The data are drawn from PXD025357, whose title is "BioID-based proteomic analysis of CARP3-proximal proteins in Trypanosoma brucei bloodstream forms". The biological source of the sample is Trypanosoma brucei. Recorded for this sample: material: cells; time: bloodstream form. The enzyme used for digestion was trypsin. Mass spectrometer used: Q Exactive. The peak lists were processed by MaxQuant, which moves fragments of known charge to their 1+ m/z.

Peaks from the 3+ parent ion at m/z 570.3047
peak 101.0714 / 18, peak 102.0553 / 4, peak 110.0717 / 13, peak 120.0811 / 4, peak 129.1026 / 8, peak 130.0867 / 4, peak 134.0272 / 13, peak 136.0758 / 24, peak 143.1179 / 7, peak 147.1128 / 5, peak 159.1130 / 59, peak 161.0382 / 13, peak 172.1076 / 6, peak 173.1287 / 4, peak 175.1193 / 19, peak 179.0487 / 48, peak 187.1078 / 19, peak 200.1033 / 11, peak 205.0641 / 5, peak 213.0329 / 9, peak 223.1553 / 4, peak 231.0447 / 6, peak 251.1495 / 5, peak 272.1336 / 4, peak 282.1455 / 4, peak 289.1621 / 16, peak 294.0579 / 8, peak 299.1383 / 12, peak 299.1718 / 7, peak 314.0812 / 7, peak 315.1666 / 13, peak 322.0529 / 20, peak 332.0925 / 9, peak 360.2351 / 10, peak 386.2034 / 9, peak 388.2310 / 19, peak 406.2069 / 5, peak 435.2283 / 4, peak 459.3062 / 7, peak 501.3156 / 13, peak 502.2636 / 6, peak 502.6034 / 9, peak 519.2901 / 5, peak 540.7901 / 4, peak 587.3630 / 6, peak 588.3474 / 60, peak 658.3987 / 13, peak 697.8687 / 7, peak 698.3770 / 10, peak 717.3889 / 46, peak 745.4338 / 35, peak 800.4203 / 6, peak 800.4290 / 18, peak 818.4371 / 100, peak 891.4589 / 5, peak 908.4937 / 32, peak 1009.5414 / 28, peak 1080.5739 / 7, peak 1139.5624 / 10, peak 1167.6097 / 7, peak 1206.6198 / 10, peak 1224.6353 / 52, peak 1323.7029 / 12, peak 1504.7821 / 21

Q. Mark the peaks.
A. 175.12: y1, 360.24: y3, 459.31: y4, 587.36: y5, 658.40: y6, 745.43: y7, 908.49: y8, 1009.54: y9, 1080.57: y10, 540.79: y10^2, 1167.61: y11, 1224.64: y12, 1323.70: y13, 697.87: y14^2, 187.11: b2, 315.17: b3, 386.20: b4, 172.11: y3-NH3^2, 1206.62: y12-H2O, 1504.78: y15-H2O, 159.11: a2, 200.10: int(QA), 299.17: int(VQA), 101.07: immonium Q, 136.08: immonium Y

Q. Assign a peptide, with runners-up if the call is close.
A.
1) SVQAVGSATYSAQVGKR | 0.99

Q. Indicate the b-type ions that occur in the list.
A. b2, b3 and b4.

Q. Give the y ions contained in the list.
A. y1, y3, y4, y5, y6, y7, y8, y9, y10, y11, y12, y13 and y14.

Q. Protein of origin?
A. Translation initiation factor, putative (Tb05.27M3.120, Q57Z81), residues 287 to 303.

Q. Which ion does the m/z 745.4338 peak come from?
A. Peak m/z 745.4338 -> y7: the last 7 residues (SAQVGKR), charge 1+.